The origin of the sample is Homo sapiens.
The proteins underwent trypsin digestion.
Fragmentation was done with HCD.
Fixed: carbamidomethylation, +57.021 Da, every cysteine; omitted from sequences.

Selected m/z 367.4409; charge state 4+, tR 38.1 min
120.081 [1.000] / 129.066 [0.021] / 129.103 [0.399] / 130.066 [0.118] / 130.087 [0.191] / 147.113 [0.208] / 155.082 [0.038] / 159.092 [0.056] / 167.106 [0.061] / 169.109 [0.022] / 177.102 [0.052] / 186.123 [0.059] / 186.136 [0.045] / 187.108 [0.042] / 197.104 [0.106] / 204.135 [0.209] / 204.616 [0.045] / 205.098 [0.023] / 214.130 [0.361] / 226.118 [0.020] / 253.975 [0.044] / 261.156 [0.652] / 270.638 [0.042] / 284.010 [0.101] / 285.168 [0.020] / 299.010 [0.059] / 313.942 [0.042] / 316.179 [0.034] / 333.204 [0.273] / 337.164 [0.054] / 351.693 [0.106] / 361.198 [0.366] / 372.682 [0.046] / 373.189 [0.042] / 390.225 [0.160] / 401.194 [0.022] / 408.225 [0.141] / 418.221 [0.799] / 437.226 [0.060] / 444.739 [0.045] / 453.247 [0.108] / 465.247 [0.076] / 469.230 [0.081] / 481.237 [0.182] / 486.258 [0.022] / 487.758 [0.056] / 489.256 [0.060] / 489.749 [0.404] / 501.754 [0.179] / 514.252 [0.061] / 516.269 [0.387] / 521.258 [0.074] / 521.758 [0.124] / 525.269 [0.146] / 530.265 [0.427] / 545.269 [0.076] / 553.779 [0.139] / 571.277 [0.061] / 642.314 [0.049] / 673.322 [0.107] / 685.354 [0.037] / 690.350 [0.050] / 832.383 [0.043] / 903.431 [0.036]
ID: RGFGAGRWNGFGGK
Match confidence: 0.99
Next best: none
Mods: none
Elemental formula: C66H95N23O16
Theoretical neutral mass: 1465.7327 Da
Mass error: +1.2 ppm
Bonds covered: 10 of 13
Protein match: Oxidized purine nucleoside triphosphate hydrolase (NUDT1, P36639)
Position in protein: 25-38
Measured neutral mass: 1465.734 Da
Fragment assignments:
mz,ion
120.081,imm(F)
129.066,int GA
129.103,y1-H2O+
130.087,y1-NH3+
147.113,y1+
159.092,imm(W)
177.102,int GF-CO
186.123,y2-H2O+
186.136,a2+
187.108,y2-NH3+
197.104,b2-NH3+
204.135,y2+
204.616,y4++
205.098,int GF
214.130,b2+
261.156,y3+
285.168,int AGR
333.204,a3+
351.693,b7++
361.198,b3+
390.225,a4+
401.194,b4-NH3+
408.225,y4+
418.221,b4+
465.247,y5+
481.237,y9-NH3++
489.256,b5+
489.749,y9++
501.754,b9++
514.252,int GRWN
521.258,b10-H2O++
521.758,b10-NH3++
525.269,y10++
530.265,b10++
545.269,y11-NH3++
553.779,y11++
685.354,b7-NH3+